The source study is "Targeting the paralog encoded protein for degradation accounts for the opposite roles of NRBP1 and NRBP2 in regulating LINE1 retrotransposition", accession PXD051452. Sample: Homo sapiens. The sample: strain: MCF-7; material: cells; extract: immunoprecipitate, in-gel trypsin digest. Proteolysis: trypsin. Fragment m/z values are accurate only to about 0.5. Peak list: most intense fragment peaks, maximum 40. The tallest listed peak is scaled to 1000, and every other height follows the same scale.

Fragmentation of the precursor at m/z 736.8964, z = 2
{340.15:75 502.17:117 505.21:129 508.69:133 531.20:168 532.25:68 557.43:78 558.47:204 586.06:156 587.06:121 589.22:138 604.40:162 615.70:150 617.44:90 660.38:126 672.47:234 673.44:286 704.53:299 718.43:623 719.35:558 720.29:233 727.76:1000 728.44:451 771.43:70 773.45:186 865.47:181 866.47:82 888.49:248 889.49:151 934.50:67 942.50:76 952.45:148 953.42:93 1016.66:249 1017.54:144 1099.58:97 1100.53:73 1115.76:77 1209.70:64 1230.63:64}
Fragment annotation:
531.20: y5
660.38: y6 +E
773.45: y7 +L
888.49: y8 +D
1016.66: y9 +K
1115.76: y10 +V
558.47: y10++
1230.63: y11 +D
942.50: b8
340.15: b3-H2O
1209.70: b11-H2O
557.43: a5
672.47: y12++ or a6
727.76: parent-H2O++
532.25: y5 13C
889.49: y8 13C
1017.54: y9 13C
Proposed peptide: ELDVKDLEGVEVK (prob. 99%)
Theoretical neutral mass: 1471.7770 Da; Precursor mass error: +0.9 ppm; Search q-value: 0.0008; Protein: Histone-lysine N-methyltransferase 2C (KMT2C, Q8NEZ4); Residues the ladder does not order: E1-L2, G9-K13